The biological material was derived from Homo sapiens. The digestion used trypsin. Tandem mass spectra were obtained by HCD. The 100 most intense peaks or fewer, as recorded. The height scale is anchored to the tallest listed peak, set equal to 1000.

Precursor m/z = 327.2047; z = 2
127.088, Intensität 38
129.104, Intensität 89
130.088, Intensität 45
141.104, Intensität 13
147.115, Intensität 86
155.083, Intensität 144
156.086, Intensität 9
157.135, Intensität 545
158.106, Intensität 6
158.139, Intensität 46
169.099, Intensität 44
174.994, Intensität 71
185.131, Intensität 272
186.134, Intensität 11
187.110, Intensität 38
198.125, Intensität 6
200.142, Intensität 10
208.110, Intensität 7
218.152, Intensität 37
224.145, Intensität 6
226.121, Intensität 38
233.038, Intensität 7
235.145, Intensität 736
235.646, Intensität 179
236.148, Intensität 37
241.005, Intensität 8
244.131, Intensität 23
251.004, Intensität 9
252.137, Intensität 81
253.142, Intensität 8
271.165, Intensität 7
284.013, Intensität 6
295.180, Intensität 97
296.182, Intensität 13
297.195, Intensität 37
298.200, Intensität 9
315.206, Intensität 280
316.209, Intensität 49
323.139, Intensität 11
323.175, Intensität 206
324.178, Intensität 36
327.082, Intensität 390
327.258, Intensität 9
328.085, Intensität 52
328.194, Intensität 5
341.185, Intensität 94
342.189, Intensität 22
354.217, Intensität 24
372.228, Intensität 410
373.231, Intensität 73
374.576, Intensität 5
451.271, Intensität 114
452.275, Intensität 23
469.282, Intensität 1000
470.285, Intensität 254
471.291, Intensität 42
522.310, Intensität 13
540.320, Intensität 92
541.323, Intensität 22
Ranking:
#1 LAPGPAK: 99%
Modifications: none; Formula: C30H52N8O8; Theoretical neutral mass: 652.3908 Da; Species: Homo sapiens; Precursor neutral mass: 652.395 Da; Residues the ladder does not order: none
Peak annotations: 147.115 = y1+; 218.152 = y2+; 315.206 = y3+; 372.228 = y4+; 469.282 = y5+; 235.145 = y5++; 540.320 = y6+; 185.131 = b2+; 129.104 = y1-H2O+; 130.088 = y1-NH3+; 200.142 = y2-H2O+; 297.195 = y3-H2O+; 354.217 = y4-H2O+; 157.135 = a2+; 127.088 = internal PG-CO; 141.104 = internal AP-CO; 155.083 = internal PG; 169.099 = internal AP; 226.121 = internal APG; 252.137 = internal PGP; 323.175 = internal APGP; 156.086 = internal PG isotope; 158.139 = a2+ isotope; 186.134 = b2+ isotope; 235.646 = y5++ isotope; 236.148 = y5++ 2nd isotope; 253.142 = internal PGP isotope; 298.200 = y3-H2O+ isotope; 316.209 = y3+ isotope; 324.178 = internal APGP isotope; 373.231 = y4+ isotope; 470.285 = y5+ isotope; 471.291 = y5+ 2nd isotope; 541.323 = y6+ isotope